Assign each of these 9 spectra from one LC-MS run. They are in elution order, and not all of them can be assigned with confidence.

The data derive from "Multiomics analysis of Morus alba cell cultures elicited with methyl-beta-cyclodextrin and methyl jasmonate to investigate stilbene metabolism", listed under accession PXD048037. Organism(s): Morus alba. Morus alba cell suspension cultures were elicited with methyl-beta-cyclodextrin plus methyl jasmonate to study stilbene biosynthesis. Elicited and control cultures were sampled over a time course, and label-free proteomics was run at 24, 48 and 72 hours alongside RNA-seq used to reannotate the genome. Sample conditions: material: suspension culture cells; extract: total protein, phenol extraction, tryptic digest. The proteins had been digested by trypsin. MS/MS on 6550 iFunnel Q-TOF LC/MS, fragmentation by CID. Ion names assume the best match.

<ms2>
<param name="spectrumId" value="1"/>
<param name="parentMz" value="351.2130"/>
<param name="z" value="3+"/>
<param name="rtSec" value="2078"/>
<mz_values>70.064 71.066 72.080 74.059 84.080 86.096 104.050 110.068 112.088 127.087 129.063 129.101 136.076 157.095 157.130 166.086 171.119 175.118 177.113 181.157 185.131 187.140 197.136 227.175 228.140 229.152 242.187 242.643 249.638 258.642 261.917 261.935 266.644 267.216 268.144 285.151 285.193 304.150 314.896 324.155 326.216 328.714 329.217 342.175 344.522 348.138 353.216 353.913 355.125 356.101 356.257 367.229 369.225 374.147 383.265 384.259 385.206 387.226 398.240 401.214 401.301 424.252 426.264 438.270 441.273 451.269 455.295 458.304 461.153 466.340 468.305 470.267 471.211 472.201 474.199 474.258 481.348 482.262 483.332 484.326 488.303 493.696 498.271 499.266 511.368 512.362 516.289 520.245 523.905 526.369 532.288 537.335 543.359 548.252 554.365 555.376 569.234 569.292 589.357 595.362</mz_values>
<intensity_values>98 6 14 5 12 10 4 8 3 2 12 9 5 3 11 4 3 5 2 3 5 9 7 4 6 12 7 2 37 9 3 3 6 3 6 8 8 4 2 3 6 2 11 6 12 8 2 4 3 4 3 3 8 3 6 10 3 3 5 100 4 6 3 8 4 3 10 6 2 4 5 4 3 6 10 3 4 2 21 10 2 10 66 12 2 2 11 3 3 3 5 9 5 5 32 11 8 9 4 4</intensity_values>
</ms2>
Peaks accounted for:
- 175.118: y(1) +R
- 401.214: y(3) +PE
- 498.271: y(4) +P
- 249.638: y(4)²⁺
- 285.151: y(5)²⁺ +A
- 285.193: b(2) +IK(carb)
- 384.259: b(3) +V
- 483.332: b(4) +V
- 554.365: b(5) +A
- 326.216: b(6)²⁺ +P
- 367.229: b(3)-NH3
- 537.335: b(5)-NH3
- 526.369: a(5)
- 324.155: PPE internal
- 70.064: immonium P
- 72.080: immonium V
- 86.096: immonium L/I
- 112.088: immonium R-NH3
- 71.066: immonium P 13C
Peptide: IK(carb)VVAPPER (confidence 50%); (carb)-IKVVAPPER (confidence 35%); something else (confidence 15%)
Same sequence; the site is what is uncertain.

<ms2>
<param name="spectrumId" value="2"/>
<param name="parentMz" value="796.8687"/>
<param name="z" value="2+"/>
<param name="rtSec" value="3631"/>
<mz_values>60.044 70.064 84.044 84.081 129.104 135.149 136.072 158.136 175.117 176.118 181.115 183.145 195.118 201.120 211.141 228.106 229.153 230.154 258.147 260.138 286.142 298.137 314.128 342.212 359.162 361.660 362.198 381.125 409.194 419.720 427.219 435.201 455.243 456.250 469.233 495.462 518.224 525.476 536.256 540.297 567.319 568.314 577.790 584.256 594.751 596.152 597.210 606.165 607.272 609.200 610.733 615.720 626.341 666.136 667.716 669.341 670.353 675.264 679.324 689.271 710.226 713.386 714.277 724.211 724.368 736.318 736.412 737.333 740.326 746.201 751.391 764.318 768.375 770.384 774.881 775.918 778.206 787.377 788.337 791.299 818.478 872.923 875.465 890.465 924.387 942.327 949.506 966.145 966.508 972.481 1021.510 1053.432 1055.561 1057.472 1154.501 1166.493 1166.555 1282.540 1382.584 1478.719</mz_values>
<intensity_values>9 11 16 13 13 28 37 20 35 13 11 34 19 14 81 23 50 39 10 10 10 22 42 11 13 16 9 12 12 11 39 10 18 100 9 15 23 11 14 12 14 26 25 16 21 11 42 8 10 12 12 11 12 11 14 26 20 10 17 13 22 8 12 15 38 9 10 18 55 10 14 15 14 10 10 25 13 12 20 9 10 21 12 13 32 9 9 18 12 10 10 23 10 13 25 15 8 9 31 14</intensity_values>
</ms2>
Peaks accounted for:
- 175.117: y(1) +R
- 536.256: y(4) +SME(me)
- 607.272: y(5) +A
- 736.318: y(6) +E
- 924.387: y(8) +GM
- 1053.432: y(9) +E
- 1166.493: y(10) +L
- 1382.584: y(12) +TD
- 740.326: y(13)²⁺ +P
- 211.141: b(2) +IP
- 427.219: b(4) +TD
- 540.297: b(5) +L
- 669.341: b(6) +E
- 1057.472: b(10)
- 518.224: y(9)-H2O²⁺
- 183.145: a(2)
- 788.337: parent-NH3²⁺
- 60.044: immonium S
- 70.064: immonium P
- 84.044: immonium E-H2O
Peptide: IPTDLEGMEASME(me)R (confidence 60%); IPTDLEGME(me)ASMER (confidence 15%); something else (confidence 25%)
Same sequence; the site is what is uncertain.

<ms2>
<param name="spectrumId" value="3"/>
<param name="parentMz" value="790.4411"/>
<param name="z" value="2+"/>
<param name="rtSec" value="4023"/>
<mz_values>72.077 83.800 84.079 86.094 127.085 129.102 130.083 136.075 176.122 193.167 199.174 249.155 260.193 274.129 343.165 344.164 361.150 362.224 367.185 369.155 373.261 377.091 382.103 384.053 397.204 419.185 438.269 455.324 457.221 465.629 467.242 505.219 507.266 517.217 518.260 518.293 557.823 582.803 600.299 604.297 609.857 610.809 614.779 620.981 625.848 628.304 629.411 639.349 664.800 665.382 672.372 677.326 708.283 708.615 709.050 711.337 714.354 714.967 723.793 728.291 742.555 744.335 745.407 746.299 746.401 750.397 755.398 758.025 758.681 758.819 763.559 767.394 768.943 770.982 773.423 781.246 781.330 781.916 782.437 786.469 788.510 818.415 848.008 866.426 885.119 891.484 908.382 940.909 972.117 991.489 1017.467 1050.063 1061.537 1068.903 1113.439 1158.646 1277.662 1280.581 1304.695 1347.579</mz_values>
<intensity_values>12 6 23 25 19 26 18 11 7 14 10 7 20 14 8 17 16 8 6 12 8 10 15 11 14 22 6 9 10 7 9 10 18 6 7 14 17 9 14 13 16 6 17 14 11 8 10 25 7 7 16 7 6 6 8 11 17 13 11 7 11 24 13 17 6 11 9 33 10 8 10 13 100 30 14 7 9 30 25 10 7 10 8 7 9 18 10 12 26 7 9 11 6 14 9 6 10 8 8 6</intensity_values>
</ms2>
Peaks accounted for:
- 260.193: y(2) +LK
- 665.382: y(5) +EYI
- 891.484: y(7) +PE
- 1304.695: y(10) +ELK(carb)
- 518.293: b(4)
- 604.297: b(9)²⁺
- 129.102: y(1)-H2O
- 130.083: y(1)-NH3
- 672.372: b(5)-NH3
- 781.916: parent-NH3²⁺
- 84.079: immonium K-NH3
- 86.094: immonium L/I
- 136.075: immonium Y
Peptide: KFELK(carb)PEEYILK (confidence 40%); something else (confidence 60%)

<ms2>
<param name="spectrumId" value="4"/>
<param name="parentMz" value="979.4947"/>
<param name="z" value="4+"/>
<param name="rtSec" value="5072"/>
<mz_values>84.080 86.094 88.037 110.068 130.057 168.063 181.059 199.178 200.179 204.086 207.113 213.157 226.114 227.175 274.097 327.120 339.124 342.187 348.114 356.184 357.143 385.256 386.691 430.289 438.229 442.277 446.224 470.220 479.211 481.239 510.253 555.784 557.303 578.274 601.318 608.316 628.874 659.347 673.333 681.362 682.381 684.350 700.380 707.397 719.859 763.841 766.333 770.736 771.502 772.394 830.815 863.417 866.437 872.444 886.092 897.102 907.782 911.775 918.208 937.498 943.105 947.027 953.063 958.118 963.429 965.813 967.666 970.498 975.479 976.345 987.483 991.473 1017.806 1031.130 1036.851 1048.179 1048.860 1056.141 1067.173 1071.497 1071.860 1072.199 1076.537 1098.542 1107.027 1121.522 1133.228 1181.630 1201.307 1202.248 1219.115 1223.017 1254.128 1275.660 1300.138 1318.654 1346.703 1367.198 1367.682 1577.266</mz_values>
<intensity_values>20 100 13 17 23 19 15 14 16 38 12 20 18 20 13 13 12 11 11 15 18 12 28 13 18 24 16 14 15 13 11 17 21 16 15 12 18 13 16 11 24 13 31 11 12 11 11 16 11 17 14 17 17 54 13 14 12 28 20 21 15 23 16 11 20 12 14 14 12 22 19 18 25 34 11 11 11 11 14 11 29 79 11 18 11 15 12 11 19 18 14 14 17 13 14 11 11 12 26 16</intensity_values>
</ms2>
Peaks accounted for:
- 385.256: y(3) +PLR
- 442.277: y(4) +G
- 557.303: y(5) +D
- 872.444: y(8) +TVD
- 510.253: y(9)²⁺ +F
- 1076.537: y(10) +G
- 863.417: y(15)²⁺
- 970.498: y(17)²⁺ +TI
- 1318.654: y(23)²⁺
- 1367.198: y(24)²⁺ +P
- 911.775: y(24)³⁺
- 1071.860: y(29)³⁺
- 227.175: b(2) +LL
- 601.318: b(6)
- 700.380: b(7) +V
- 1048.179: b(29)³⁺
- 1098.542: y(19)-H2O²⁺
- 682.381: b(7)-H2O
- 937.498: b(10)-H2O
- 199.178: a(2)
- 481.239: PSAPQ internal
- 86.094: immonium L/I
- 1072.199: y(29)³⁺ 13C
Peptide: LLSGETVPSAPQPPEPVHHTITFWTNGFTVDDGPLR selected as M+2 (confidence 50%); LLSGETVPSAPQPPEPVHHTITFWTN(deam)GFTVDDGPLR selected as M+1 (confidence 25%); LLSGETVPSAPQ(deam)PPEPVHHTITFWTNGFTVDDGPLR selected as M+1 (confidence 15%)
The 1 Da shift has two readings: isotope or deamidation.

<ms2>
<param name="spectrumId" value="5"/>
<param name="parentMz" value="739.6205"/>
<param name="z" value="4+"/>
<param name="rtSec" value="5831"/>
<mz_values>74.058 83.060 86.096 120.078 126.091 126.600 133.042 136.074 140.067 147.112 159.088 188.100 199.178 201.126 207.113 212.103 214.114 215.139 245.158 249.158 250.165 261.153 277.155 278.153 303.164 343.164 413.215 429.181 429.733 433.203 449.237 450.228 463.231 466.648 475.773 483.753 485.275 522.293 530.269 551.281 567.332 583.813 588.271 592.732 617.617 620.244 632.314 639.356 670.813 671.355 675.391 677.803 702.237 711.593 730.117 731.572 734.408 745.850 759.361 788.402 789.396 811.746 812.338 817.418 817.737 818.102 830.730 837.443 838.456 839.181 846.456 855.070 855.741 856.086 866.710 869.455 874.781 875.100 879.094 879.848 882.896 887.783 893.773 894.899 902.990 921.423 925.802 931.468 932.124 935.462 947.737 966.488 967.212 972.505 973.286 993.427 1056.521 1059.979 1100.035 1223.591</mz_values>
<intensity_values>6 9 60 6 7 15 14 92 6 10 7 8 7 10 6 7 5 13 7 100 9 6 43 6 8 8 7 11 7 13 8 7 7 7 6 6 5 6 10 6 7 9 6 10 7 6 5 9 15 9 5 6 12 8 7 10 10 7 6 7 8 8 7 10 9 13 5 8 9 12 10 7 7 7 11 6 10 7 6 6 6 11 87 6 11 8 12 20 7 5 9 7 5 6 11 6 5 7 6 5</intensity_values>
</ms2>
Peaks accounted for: -
Peptide: no peptide assigned

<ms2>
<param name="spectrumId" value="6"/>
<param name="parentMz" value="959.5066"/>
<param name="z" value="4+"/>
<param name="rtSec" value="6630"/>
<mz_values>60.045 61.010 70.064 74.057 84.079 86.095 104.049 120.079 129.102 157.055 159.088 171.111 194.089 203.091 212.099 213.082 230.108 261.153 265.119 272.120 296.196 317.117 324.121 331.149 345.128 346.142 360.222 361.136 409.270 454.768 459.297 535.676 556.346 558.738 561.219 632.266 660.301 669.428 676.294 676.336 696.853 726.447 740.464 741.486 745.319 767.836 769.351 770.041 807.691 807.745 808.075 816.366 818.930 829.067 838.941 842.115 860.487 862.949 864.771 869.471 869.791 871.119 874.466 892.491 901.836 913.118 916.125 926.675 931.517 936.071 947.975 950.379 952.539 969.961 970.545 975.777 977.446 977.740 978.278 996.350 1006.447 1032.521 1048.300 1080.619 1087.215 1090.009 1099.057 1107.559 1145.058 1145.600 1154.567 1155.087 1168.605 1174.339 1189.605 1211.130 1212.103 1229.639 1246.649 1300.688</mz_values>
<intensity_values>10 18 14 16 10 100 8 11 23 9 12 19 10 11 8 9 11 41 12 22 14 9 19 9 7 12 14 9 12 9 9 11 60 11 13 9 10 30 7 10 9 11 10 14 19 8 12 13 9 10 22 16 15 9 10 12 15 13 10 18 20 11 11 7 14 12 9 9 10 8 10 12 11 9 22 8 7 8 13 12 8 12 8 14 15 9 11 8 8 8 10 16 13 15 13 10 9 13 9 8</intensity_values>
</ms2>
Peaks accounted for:
- 261.153: y(2) +NK
- 360.222: y(3) +V
- 459.297: y(4) +V
- 556.346: y(5) +P
- 669.428: y(6) +L
- 740.464: y(7) +A
- 970.545: y(9) +TE
- 1229.639: y(11) +MQ
- 1300.688: y(12) +A
- 361.136: b(4)
- 561.219: b(6) +AE
- 816.366: b(9) +AIA
- 1154.567: b(23)²⁺
- 1211.130: b(24)²⁺ +I
- 129.102: y(1)-H2O
- 952.539: y(9)-H2O
- 1080.619: y(10)-H2O
- 60.045: a(1)
- 272.120: AEA internal
- 296.196: PVV internal
- 70.064: immonium P
- 86.095: immonium L/I
Peptide: SDASAEAIAGNEPQDRPISTALIIIAMQTEALPVVNK selected as M+1 (confidence 90%)
Modifications: none; Chemical formula: C165H277N45O57S; Order taken from the database: S1-S4, A5-E6, A7-A9, G10-I23, M27-Q28, T29-E30, N36-K37

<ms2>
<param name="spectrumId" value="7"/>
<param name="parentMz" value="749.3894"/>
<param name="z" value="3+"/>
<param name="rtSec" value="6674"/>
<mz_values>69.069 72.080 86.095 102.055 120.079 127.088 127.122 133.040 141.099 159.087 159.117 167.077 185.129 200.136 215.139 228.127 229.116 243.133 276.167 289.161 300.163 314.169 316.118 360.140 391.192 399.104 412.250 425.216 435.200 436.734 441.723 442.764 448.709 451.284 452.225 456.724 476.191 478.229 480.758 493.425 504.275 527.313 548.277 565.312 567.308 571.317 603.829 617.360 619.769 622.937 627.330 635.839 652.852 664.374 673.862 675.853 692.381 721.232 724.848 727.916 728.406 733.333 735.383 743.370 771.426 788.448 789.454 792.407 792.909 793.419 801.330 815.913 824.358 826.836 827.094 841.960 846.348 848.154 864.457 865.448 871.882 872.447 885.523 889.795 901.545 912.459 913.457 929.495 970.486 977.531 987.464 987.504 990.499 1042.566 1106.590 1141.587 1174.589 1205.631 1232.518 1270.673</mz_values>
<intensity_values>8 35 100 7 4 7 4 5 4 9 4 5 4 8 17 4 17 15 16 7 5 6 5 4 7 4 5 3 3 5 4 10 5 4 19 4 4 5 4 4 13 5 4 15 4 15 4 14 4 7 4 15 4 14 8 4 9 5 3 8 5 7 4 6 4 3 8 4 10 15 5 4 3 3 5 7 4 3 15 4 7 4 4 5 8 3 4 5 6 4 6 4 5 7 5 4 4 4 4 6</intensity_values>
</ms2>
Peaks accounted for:
- 276.167: y(2) +TR
- 391.192: y(3) +D
- 504.275: y(4) +L
- 617.360: y(5) +L
- 788.448: y(6) +K(carb)
- 901.545: y(7) +L
- 451.284: y(7)²⁺
- 673.862: y(11)²⁺
- 243.133: b(2) +IE
- 771.426: y(6)-NH3
- 442.764: y(7)-NH3²⁺
- 215.139: a(2)
- 360.140: ETE internal
- 86.095: immonium L/I
- 102.055: immonium E
Peptide: IETELSNIC(cam)DGILK(carb)LLDTR (confidence 40%); something else (confidence 60%)

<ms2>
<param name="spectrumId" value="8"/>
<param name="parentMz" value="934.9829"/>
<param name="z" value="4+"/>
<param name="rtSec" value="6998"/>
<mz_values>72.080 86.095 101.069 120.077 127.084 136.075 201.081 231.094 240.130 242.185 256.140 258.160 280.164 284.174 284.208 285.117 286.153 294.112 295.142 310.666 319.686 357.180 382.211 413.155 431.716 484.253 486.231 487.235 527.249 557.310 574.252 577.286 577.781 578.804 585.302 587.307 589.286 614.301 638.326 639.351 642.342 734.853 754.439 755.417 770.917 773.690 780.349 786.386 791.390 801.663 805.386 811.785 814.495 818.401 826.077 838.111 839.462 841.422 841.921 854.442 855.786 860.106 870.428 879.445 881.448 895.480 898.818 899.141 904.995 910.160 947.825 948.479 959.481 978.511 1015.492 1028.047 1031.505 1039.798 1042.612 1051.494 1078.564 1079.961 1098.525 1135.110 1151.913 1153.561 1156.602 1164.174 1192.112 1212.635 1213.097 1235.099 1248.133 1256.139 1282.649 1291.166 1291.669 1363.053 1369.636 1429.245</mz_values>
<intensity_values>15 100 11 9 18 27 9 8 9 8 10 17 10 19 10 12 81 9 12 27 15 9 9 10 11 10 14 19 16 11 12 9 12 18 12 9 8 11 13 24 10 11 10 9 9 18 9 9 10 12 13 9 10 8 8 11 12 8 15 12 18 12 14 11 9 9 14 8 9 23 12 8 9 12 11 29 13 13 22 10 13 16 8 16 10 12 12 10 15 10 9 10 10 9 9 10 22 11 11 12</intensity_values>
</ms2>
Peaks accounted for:
- 284.174: y(2) +HK
- 484.253: y(4) +AE
- 638.326: y(6) +PG
- 1153.561: y(11)
- 577.286: y(11)²⁺
- 839.462: y(16)²⁺
- 1028.047: y(19)²⁺ +TFE
- 1135.110: y(21)²⁺ +N(deam)V
- 1192.112: y(22)²⁺ +N
- 1256.139: y(23)²⁺ +Q
- 1291.669: y(24)²⁺ +A
- 899.141: y(25)³⁺ +L
- 286.153: b(2) +VW
- 486.231: b(4) +AE
- 585.302: b(5) +V
- 879.445: b(7) +FF
- 310.666: y(6)-H2O²⁺
- 895.480: y(17)-NH3²⁺
- 1282.649: y(24)-H2O²⁺
- 258.160: a(2)
- 557.310: a(5)
- 72.080: immonium V
- 86.095: immonium L/I
- 101.069: immonium Q
- 136.075: immonium Y
Peptide: VWAEVFFYLAQNN(deam)VTFEGILLKPSMVTPGAEHK (confidence 50%); VWAEVFFYLAQN(deam)NVTFEGILLKPSMVTPGAEHK (confidence 30%); something else (confidence 20%)
Same sequence; the site is what is uncertain.

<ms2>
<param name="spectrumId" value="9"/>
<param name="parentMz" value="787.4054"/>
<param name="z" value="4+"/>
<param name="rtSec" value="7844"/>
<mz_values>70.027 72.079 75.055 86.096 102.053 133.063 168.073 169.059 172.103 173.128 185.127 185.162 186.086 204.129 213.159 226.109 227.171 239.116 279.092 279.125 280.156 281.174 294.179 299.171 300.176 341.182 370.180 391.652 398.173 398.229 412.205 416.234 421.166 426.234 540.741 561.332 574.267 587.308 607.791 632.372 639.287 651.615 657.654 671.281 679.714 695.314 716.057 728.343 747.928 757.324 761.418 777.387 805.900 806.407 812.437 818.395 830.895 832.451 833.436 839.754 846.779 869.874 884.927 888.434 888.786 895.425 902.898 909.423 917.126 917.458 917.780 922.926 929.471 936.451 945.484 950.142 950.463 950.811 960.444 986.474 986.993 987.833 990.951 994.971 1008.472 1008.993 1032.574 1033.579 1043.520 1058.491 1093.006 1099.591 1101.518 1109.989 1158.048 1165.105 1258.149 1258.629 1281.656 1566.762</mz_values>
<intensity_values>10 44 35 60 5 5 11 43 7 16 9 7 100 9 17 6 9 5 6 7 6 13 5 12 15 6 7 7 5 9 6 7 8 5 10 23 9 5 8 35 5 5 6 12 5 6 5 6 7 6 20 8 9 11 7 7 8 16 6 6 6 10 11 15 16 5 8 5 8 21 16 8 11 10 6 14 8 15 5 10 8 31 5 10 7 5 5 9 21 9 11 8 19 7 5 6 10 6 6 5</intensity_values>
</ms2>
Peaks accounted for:
- 561.332: y(5)
- 281.174: y(5)²⁺
- 632.372: y(6) +A
- 761.418: y(7) +E
- 832.451: y(8) +A
- 1032.574: y(10) +SL
- 986.474: y(19)²⁺
- 1099.591: y(21)²⁺ +LI
- 1165.105: y(22)²⁺ +M
- 1258.149: y(24)²⁺ +GE
- 186.086: b(2) +GQ
- 299.171: b(3) +I
- 818.395: b(8)
- 169.059: b(2)-NH3
- 72.079: immonium V
- 86.096: immonium L/I
Peptide: GQIVSFGEMLIDFVPTVSGVSLAEAPGFLK and a calcium ion in place of two protons (+37.947 Da), position not fixed by the fragments (confidence 40%); something else (confidence 60%)